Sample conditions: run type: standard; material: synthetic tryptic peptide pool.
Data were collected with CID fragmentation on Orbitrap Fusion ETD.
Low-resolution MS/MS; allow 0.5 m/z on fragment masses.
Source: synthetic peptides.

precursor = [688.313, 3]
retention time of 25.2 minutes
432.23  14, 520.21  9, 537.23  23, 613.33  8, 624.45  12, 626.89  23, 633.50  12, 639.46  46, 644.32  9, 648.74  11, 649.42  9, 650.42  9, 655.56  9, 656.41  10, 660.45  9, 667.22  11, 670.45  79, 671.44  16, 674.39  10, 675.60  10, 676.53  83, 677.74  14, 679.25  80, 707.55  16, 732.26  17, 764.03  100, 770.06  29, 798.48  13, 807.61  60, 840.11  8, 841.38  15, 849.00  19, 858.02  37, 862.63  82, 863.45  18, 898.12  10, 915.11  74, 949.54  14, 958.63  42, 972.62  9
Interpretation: ERLDYVEEHQNLSTNSE, 99%
Modified residues: none | Calculated mass: 2061.9239 Da | Intensity explained: 40% | Cleavages seen: 7 of 16 | Observed mass: 2061.917 Da | Specificity: one end was not made by the enzyme | Order not shown by the fragments: E1-V6, E7-N11
Fragment ions: y4-H2O+ 432.23; y5-NH3+ 520.21; y5+ 537.23; y11++ 644.32; b11++ 707.55; b12++ 764.03; b13-H2O++ 798.48; b13++ 807.61; b14-H2O++ 849.00; b14++ 858.02; b15++ 915.11; b16-H2O++ 949.54; b16++ 958.63